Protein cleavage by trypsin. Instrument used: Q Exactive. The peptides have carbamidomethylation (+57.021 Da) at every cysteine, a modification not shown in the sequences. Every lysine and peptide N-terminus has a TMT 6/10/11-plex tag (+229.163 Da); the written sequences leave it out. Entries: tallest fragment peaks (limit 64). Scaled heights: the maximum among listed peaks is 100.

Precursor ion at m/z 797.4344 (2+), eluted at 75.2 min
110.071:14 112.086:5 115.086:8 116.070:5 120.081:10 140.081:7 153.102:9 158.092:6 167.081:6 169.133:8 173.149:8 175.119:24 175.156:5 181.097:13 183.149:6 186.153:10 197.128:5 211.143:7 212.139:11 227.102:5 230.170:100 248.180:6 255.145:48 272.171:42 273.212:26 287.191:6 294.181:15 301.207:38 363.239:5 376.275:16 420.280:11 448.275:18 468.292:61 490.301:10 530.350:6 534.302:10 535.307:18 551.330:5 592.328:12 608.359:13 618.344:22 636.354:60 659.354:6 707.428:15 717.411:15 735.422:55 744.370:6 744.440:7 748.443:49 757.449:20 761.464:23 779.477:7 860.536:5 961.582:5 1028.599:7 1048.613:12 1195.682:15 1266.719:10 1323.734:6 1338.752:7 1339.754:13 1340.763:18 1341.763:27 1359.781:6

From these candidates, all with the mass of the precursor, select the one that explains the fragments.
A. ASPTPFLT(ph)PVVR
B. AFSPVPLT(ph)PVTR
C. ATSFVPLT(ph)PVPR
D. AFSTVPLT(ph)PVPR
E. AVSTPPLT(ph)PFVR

AFSTVPLT(ph)PVPR, candidate D.

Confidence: very high, 99%
Explained peaks: 112.086 (R-NH3 immonium) | 120.081 (F immonium) | 158.092 (y1-NH3) | 169.133 (internal VP-CO) | 175.119 (y1) | 183.149 (internal PL-CO) | 197.128 (internal VP) | 211.143 (internal PL) | 230.170 (whole tag) | 255.145 (y2-NH3) | 272.171 (y2) | 273.212 (a1) | 294.181 (internal PVP) | 301.207 (b1) | 420.280 (a2) | 448.275 (b2) | 468.292 (y4) | 535.307 (b3) | 551.330 (y5-H3PO4) | 608.359 (a4) | 618.344 (b4-H2O) | 636.354 (b4) | 707.428 (a5) | 717.411 (b5-H2O) | 735.422 (b5) | 748.443 (precursor-H3PO4^2+) | 761.464 (y7-H3PO4) | 860.536 (y8-H3PO4) | 961.582 (y9-H3PO4) | 1028.599 (b8-H3PO4) | 1048.613 (y10-H3PO4) | 1195.682 (y11-H3PO4)